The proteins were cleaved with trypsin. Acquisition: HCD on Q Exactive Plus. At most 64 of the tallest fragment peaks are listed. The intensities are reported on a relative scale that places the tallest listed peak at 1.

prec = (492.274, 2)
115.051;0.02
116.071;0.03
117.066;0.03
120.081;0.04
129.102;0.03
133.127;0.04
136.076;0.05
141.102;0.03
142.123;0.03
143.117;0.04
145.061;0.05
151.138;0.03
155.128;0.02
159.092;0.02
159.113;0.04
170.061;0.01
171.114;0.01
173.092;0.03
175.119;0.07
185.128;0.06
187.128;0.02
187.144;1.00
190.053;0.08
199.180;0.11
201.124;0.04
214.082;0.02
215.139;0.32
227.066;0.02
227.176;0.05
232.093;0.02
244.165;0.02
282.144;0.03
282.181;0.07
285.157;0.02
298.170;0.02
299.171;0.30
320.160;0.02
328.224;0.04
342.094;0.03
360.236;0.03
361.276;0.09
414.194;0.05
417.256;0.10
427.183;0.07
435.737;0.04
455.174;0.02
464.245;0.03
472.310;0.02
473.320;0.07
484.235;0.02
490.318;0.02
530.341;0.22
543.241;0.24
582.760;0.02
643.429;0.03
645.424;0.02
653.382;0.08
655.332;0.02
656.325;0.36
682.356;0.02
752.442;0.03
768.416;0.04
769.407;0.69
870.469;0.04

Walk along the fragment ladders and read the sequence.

Given a precursor m/z of 492.274 and a charge of 2+, the neutral mass equals 982.533 Da.

The y ions, taken from the C-terminus, build up from water plus a proton (19.018):
y1 185.128: +166.110 = R(+10.01)
y2 299.171: +114.043 = N
y3 414.194: +115.023 = D
y4 543.241: +129.047 = E
y5 656.325: +113.084 = L/I
y6 769.407: +113.082 = L/I
MH+ exceeds the last y ion by 214.13, corresponding to a gap that fits L/I + T (order open)

b ladder as read from the N-terminus, with a proton (1.007) as the base:
b2 215.139: +214.132 = a gap that fits L/I + T (order open)
b3 328.224: +113.085 = L/I

Partial sequence: [214.132 Da]LLEDNR(+10). Each L may be isoleucine.

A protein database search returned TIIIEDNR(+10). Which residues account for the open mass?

The gap of 214.132 is TI, calculated 214.132.
Total: 982.532 Da calculated, 982.533 Da from the precursor.

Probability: 0.99
Marked peaks: y1 at 185.128, a2 at 187.144, internal-II-CO at 199.180, b2 at 215.139, internal-II at 227.176, y2-NH3 at 282.144, y2 at 299.171, b3 at 328.224, y3 at 414.194, y4 at 543.241, y5 at 656.325, y6 at 769.407